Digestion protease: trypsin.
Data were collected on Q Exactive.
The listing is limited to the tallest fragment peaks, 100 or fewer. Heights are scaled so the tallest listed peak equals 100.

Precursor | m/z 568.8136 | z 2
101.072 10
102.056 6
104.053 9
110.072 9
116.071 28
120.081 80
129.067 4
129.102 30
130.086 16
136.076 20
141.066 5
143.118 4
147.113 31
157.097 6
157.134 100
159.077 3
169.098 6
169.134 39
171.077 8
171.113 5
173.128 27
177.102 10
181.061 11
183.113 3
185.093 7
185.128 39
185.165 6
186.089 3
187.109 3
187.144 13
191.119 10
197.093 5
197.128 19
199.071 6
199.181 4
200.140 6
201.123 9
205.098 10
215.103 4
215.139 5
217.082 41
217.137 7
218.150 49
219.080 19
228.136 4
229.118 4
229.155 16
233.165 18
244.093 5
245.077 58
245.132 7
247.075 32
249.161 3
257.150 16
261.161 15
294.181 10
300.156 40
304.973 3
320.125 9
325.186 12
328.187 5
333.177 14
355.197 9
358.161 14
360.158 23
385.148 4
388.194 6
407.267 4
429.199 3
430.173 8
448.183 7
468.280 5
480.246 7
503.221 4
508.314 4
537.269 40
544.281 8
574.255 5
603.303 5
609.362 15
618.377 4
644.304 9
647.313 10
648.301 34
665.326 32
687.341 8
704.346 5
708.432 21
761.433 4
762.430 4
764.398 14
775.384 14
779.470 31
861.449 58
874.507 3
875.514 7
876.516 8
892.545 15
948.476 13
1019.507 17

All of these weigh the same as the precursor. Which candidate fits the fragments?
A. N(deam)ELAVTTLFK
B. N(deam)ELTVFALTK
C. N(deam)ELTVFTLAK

Select A (N(deam)ELAVTTLFK). Matched b and y ions: 11 for A, 5 for B and 6 for C.

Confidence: 98%
Fragment assignments: y1+ +K at 147.113, y2+ +F at 294.181, y3+ +L at 407.267, y4+ +T at 508.314, y5+ +T at 609.362, y6+ +V at 708.432, y7+ +A at 779.470, y8+ +L at 892.545, b2+ +N(deam)E at 245.077, b3+ +L at 358.161, b4+ +A at 429.199, y1-H2O+ at 129.102, y1-NH3+ at 130.086, y8-NH3+ at 875.514, a2+ at 217.082, Imm-E at 102.056, Imm-F at 120.081